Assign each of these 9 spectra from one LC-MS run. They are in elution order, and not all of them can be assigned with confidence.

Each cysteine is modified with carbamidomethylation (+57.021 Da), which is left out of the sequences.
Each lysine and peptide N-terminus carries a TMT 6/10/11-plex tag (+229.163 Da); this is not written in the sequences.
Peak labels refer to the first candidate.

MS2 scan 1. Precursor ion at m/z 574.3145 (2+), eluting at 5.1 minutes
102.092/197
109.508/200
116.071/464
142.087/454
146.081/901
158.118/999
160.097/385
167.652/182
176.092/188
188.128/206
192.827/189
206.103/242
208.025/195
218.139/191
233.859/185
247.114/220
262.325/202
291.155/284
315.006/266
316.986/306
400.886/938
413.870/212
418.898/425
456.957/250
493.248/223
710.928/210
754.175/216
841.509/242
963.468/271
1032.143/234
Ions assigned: no ion series assigned
Rank 1: unidentified

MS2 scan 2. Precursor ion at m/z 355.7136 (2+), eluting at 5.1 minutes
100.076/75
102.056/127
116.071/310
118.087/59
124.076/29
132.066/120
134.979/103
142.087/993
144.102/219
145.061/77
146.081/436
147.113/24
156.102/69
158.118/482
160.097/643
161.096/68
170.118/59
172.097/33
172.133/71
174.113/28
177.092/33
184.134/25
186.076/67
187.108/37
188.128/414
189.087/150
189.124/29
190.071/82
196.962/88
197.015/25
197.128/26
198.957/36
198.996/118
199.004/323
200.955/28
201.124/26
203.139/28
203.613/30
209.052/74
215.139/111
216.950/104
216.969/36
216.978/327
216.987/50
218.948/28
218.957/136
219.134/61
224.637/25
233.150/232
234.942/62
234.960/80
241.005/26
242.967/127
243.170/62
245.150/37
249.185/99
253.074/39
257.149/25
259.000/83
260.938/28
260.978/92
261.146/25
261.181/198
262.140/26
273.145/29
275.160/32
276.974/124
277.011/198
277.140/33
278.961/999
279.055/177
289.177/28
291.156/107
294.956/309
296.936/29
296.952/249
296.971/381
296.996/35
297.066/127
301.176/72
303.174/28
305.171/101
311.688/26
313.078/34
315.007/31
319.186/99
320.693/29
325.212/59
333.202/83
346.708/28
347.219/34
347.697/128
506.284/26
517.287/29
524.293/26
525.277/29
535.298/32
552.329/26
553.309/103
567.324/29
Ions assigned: no ion series assigned
Rank 1: none found

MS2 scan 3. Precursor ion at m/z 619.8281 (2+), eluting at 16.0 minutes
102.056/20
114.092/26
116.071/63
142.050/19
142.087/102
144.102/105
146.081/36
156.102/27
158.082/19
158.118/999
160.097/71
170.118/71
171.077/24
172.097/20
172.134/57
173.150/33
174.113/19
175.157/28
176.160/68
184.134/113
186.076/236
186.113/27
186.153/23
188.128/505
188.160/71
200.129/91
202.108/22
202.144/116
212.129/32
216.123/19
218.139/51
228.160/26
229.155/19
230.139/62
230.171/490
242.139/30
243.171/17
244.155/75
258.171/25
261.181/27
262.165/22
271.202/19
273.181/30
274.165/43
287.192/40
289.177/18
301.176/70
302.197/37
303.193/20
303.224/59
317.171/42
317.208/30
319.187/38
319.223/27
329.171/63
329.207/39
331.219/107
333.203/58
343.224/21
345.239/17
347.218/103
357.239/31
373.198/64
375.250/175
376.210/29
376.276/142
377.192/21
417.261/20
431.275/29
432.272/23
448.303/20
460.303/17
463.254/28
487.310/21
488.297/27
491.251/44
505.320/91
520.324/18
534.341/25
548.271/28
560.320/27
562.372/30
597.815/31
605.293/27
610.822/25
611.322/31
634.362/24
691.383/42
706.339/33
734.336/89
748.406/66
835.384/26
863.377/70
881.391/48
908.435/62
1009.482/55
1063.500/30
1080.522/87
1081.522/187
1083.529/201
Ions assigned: 230.17 intact tag; 376.28 y1; 331.22 b1; 505.32 y2; 734.34 b5; 863.38 b6; 748.41 y5; 908.44 y6; 303.22 a1; 491.25 b2; 691.38 y4; 706.34 a5; 611.32 parent-H2O^2+ iso1; 463.25 a2; 548.27 b3; 488.30 y2-NH3; 605.29 b4; 835.38 a6; 610.82 parent-H2O^2+; 634.36 y3; 487.31 y2-H2O; 102.06 immonium E
Rank 1: TCGGEEK (very likely, 90%)
Formula: C45[13C]8H89N11[15N]2O18S
Cleavages seen: 6 of 6
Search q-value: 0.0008

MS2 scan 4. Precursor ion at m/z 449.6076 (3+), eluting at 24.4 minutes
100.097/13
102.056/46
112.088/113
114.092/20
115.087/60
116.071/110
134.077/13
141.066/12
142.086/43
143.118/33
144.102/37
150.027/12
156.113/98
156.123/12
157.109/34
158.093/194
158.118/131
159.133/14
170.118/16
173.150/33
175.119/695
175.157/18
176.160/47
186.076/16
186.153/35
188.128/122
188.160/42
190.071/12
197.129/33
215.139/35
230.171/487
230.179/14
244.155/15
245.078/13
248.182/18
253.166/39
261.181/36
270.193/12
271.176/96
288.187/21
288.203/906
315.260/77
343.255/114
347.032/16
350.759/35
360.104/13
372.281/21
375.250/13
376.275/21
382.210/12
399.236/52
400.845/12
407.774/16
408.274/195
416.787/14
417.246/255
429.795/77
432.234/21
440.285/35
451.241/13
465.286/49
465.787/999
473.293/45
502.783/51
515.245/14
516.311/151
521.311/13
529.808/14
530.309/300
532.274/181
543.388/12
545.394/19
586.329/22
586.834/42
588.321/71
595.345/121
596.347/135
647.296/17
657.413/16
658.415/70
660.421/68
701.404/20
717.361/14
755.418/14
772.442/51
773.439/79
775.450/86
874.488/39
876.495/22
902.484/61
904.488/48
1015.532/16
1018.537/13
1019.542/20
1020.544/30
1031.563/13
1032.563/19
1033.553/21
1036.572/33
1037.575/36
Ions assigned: 465.79 b4^2+; 288.20 y2; 175.12 y1; 230.17 intact tag; 530.31 b5^2+; 417.25 y3; 408.27 b3^2+; 158.09 y1-NH3; 532.27 y4; 343.26 b1; 112.09 immonium R-NH3; 271.18 y2-NH3; 315.26 a1; 588.32 int(KDD); 399.24 y3-H2O; 502.78 y6^2+; 102.06 immonium E; 473.29 int(KD); 350.76 b2^2+; 157.11 y1-H2O; 647.30 y5; 717.36 int(KDDE); 515.25 y4-NH3; 360.10 int(DDE); 245.08 int(DE); 270.19 y2-H2O
Rank 1: IKDDEIR (very likely, 90%)
Formula: C53[13C]8H105N13[15N]2O18
Cleavages seen: 6 of 6
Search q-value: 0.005

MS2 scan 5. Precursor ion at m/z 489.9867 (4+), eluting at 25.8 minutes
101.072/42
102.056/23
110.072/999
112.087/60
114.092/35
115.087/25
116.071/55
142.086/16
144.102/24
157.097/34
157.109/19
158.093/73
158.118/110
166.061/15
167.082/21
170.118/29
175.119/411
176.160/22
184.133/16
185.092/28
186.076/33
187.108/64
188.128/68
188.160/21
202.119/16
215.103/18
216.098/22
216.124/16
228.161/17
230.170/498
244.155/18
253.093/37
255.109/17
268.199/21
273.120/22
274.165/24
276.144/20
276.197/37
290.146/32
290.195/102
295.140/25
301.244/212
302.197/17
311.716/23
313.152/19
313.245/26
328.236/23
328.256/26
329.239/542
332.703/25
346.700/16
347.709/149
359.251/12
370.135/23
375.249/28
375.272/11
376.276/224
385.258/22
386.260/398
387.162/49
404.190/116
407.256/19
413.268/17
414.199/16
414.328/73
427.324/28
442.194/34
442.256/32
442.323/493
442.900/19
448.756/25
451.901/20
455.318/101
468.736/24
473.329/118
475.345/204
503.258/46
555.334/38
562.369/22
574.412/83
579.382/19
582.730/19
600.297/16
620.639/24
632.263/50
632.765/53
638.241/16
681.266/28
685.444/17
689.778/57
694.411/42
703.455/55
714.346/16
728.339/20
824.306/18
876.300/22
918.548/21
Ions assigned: no ion series assigned
Rank 1: no confident match

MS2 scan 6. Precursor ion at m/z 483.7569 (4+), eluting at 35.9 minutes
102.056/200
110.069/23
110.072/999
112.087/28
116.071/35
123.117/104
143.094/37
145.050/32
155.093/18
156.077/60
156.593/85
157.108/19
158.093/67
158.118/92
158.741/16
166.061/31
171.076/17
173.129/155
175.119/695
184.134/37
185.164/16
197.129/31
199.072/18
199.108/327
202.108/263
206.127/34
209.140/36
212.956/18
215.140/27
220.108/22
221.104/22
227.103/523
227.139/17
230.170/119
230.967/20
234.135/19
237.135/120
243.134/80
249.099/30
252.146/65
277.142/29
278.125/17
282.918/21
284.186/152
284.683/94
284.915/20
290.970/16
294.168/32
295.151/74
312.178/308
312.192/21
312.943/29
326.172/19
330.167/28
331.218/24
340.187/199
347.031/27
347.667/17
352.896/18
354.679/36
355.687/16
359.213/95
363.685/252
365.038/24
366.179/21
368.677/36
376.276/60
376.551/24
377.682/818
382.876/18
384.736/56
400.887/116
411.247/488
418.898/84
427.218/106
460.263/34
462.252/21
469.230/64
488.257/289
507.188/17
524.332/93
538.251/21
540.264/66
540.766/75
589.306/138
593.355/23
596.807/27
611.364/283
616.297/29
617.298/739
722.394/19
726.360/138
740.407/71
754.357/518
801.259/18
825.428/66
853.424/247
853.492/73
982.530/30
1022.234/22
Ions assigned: 110.07 immonium H; 377.68 b4^2+; 617.30 b3; 175.12 y1; 227.10 int(PE); 754.36 b4; 411.25 y3; 199.11 int(PE-CO); 312.18 y2; 488.26 b2; 611.36 y5; 853.42 b5; 102.06 immonium E; 340.19 int(PEL); 589.31 a3; 726.36 a4; 237.14 int(HV); 230.17 intact tag; 427.22 b5^2+; 359.21 b1; 524.33 y4; 156.59 y2^2+; 243.13 int(EL); 540.77 b7^2+ iso1; 295.15 y2-NH3; 853.49 y7; 740.41 y6; 158.09 y1-NH3; 540.26 b7^2+; 825.43 a5; 469.23 int(PELE); 209.14 int(HV-CO); 368.68 b4-H2O^2+; 206.13 y3^2+; 460.26 a2; 294.17 y2-H2O; 197.13 int(VP); 982.53 y8; 330.17 int(LES); 112.09 immonium R-NH3; 215.14 int(EL-CO); 596.81 b8^2+; 331.22 a1; 593.36 y5-H2O; 366.18 int(EHV); 326.17 int(VPE); 157.11 y1-H2O; 722.39 y6-H2O
Rank 1: EEEHVPELESIVHR (near certain, 99%)
Formula: C81[13C]4H135N22[15N]O28
Cleavages seen: 13 of 13
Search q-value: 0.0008

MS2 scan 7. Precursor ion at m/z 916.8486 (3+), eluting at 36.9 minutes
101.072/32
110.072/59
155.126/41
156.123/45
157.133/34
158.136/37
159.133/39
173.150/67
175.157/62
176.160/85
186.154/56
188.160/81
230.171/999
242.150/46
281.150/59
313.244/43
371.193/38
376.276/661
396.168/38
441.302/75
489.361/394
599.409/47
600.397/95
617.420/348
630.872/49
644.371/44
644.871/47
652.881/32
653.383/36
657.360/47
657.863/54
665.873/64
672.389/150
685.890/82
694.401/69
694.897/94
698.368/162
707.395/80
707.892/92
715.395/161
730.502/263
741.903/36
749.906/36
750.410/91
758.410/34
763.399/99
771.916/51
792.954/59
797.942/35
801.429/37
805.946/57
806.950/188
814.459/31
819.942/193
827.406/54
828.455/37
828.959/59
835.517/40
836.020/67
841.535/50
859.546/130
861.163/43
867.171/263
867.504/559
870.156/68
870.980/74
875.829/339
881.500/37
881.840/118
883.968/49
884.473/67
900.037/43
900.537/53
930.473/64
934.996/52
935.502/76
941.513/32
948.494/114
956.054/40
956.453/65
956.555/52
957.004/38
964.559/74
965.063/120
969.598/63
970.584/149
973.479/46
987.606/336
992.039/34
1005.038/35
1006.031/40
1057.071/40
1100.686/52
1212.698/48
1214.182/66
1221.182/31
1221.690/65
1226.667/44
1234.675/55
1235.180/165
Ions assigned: no ion series assigned
Rank 1: no reliable match

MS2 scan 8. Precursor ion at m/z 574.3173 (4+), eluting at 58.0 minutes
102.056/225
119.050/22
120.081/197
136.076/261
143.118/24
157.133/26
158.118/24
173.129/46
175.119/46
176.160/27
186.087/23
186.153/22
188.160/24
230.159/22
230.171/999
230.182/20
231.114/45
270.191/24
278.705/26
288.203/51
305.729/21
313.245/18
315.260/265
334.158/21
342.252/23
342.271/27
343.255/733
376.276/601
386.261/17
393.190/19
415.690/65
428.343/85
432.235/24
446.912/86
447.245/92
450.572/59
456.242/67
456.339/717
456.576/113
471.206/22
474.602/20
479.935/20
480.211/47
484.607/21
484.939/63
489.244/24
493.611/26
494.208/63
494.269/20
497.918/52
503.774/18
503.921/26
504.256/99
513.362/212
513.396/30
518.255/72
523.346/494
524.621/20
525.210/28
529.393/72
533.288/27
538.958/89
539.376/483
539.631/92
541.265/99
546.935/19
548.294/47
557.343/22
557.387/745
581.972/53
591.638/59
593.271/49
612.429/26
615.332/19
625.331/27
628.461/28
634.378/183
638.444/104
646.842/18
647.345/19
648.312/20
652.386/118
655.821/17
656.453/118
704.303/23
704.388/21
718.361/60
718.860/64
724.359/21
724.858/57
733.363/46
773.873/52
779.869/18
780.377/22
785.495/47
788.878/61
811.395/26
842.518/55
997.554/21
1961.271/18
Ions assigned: no ion series assigned
Rank 1: no reliable match

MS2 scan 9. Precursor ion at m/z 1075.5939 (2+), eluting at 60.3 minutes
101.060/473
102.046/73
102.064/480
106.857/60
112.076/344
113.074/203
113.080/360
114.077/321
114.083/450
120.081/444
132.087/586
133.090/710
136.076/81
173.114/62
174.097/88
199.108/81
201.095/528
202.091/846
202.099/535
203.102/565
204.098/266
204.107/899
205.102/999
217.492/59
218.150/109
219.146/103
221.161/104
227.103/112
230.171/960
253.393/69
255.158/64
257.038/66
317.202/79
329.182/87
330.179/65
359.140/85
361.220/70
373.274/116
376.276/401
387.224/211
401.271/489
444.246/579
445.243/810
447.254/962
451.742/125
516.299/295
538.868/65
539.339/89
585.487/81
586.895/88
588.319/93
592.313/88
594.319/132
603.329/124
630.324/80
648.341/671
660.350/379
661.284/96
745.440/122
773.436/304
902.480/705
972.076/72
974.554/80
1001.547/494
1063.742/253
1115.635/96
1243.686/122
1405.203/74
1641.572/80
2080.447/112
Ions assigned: no ion series assigned
Rank 1: not identified

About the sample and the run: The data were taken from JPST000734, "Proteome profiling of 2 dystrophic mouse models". The sample is from Mus musculus. Sample conditions: strain: C57BL/6 background; material: tibialis anterior muscle; health: mixed: healthy and Duchenne muscular dystrophy models; time: 80 weeks of age; multiplexed genotypes: wild type, mdx, mdx52 (3 mice each); fraction: IEF fraction 54. Digestion of the proteins employed trypsin. Acquisition details: instrument Q Exactive, fragmentation HCD.